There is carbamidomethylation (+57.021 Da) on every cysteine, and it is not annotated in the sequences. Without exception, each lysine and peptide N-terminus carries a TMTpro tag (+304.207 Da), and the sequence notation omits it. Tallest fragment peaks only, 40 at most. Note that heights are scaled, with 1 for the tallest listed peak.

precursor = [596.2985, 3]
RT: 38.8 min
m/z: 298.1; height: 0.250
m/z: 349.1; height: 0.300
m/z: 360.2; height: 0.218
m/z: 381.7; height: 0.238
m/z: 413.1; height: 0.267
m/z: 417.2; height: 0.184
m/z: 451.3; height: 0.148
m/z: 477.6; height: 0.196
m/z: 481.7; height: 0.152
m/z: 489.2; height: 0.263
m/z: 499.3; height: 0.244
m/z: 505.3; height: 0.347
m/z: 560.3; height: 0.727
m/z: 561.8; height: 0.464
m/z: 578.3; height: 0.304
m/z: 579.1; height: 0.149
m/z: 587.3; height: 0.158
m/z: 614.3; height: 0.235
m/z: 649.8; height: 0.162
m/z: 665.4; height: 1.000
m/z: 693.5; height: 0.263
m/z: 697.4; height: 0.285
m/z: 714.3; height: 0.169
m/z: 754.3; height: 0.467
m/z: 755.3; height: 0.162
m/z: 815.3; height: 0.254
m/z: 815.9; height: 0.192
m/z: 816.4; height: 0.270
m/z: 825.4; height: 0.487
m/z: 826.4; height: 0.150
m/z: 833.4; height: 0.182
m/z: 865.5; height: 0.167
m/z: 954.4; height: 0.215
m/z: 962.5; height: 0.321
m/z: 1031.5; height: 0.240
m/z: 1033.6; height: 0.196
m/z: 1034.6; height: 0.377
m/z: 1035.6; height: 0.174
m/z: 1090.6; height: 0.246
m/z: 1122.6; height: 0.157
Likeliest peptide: SICPAEAGHAEQGR (confidence 99%)
Modifications: only the fixed ones
Elemental formula: C67[13C]7H120N22[15N]2O25S
Calculated monoisotopic mass: 1785.8753 Da
Matched intensity: 66%
Protein match: Putative oxidoreductase (KY5_4350, A0A291QCR2)
Neutral mass: 1785.874 Da
Order taken from the database: S1-I2, P4-A5, Q12-R14
Fragment assignments: 360.2 (y3) | 489.2 (y4) | 560.3 (y5) | 697.4 (y6) | 349.1 (y6 2+) | 754.3 (y7) | 825.4 (y8) | 413.1 (y8 2+) | 954.4 (y9) | 477.6 (y9 2+) | 1122.6 (y11) | 561.8 (y11 2+) | 505.3 (b2) | 665.4 (b3) | 833.4 (b5) | 962.5 (b6) | 1033.6 (b7) | 1090.6 (b8) | 614.3 (b9 2+) | 649.8 (b10 2+) | 714.3 (b11 2+) | 755.3 (y7 isotope) | 826.4 (y8 isotope)

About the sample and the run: Species of origin: Streptomyces formicae. enzyme=trypsin. Acquired on Orbitrap Eclipse with CID. Expect fragment mass errors of up to 0.5 m/z.